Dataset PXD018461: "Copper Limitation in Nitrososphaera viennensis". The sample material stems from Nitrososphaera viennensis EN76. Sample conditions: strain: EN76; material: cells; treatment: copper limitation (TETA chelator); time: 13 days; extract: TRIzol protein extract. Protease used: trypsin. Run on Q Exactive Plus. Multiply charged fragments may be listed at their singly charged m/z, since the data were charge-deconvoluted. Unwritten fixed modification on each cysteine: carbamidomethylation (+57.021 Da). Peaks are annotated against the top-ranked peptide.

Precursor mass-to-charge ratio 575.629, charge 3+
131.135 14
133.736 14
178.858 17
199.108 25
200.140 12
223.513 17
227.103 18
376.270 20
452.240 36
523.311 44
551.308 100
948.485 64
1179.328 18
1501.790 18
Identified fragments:
  948.485 y9
  452.240 b4
  551.308 b5
  523.311 a5
  199.108 internal-PE-CO
  227.103 internal-PE
Proposed sequence: GRTHVPEPGVNEAFSK
Reliability: possible, 60%